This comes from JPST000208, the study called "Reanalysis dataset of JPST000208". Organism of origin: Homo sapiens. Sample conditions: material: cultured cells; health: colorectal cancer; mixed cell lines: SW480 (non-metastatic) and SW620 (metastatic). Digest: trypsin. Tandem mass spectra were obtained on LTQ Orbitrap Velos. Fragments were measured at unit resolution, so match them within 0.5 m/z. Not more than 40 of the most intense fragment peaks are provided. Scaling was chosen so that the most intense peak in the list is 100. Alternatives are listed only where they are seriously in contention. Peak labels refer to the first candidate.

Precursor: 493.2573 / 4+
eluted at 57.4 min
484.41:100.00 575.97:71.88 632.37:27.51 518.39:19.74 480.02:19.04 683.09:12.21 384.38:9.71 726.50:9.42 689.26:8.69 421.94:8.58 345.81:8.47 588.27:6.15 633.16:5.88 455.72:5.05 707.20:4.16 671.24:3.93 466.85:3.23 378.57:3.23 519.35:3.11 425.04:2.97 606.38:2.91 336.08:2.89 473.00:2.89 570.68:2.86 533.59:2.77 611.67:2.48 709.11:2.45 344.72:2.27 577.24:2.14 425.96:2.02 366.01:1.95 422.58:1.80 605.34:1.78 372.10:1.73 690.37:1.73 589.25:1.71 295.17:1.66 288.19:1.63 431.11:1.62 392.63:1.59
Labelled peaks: [(518.39, "y7++"), (575.97, "y8++"), (384.38, "y8+++"), (632.37, "y9++"), (683.09, "y10++"), (726.50, "y11++"), (606.38, "b5"), (588.27, "b5-H2O"), (689.26, "b6-H2O"), (589.25, "b5-H2O 13C"), (690.37, "b6-H2O 13C")]
Top hit: HSFFSTIDWNKLYRR [0.99]
Mods: none | Elemental formula: C92H132N26O23 | Calculated mass: 1968.9959 Da | Precursor mass error: +2.1 ppm | Matched intensity: 46% | From protein: Ribosomal protein S6 kinase alpha-3 (RPS6KA3, P51812) | Location: 324-338